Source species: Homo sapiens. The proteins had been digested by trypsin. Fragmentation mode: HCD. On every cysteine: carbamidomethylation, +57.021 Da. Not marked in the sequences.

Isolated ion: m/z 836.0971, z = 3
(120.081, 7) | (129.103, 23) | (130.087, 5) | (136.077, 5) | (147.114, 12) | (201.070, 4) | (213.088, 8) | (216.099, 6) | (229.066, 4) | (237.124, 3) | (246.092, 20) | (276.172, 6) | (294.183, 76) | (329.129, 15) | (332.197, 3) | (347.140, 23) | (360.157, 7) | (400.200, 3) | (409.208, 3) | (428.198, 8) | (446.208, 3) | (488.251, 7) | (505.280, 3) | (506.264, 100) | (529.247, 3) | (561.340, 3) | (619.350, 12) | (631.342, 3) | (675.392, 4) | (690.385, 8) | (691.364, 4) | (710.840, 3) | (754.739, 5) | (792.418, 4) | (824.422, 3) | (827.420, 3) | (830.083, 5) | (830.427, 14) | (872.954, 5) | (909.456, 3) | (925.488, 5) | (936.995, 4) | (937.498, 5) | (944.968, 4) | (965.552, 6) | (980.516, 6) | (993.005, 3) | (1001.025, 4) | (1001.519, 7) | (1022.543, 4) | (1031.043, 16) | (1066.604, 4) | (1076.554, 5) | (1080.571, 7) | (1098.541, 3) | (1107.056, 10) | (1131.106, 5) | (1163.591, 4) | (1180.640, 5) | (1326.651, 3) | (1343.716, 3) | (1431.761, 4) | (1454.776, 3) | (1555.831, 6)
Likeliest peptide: MNTVTSKSNLSYNTKFAIPDFK
Assignment confidence: 99%
Theoretical neutral mass: 2505.2574 Da | Matched intensity: 87% | Species: Homo sapiens | Precursor neutral mass: 2505.269 Da
Labelled peaks:
(120.081, 7) immonium F | (129.103, 23) y1-H2O | (130.087, 5) y1-NH3 | (136.077, 5) immonium Y | (147.114, 12) y1 | (201.070, 4) unknown | (213.088, 8) int. PD | (216.099, 6) int. NT | (229.066, 4) b2-NH3 | (237.124, 3) unknown | (246.092, 20) b2 | (276.172, 6) y2-H2O | (294.183, 76) y2 | (329.129, 15) b3-H2O | (332.197, 3) int. FAI | (347.140, 23) b3 | (360.157, 7) int. PDF | (400.200, 3) unknown | (409.208, 3) y3 | (428.198, 8) b4-H2O | (446.208, 3) b4 | (488.251, 7) y4-H2O | (505.280, 3) unknown | (506.264, 100) y4 | (529.247, 3) b5-H2O | (561.340, 3) unknown | (619.350, 12) y5 | (631.342, 3) unknown | (675.392, 4) unknown | (690.385, 8) y6 | (691.364, 4) unknown | (710.840, 3) unknown | (754.739, 5) unknown | (792.418, 4) y21³⁺ | (824.422, 3) unknown | (827.420, 3) unknown | (830.083, 5) precursor-H2O³⁺ | (830.427, 14) precursor-NH3³⁺ | (872.954, 5) y15²⁺ | (909.456, 3) unknown | (925.488, 5) unknown | (936.995, 4) y16²⁺ | (937.498, 5) y16²⁺ iso1 | (944.968, 4) unknown | (965.552, 6) y8 | (980.516, 6) y17²⁺ | (993.005, 3) unknown | (1001.025, 4) b18²⁺ | (1001.519, 7) b18²⁺ iso1 | (1022.543, 4) unknown | (1031.043, 16) y18²⁺ | (1066.604, 4) y9 | (1076.554, 5) b10 | (1080.571, 7) y19²⁺ | (1098.541, 3) b20-NH3²⁺ | (1107.056, 10) b20²⁺ | (1131.106, 5) y20²⁺ | (1163.591, 4) b11 | (1180.640, 5) y10 | (1326.651, 3) b12 | (1343.716, 3) y11 | (1431.761, 4) unknown | (1454.776, 3) unknown | (1555.831, 6) unknown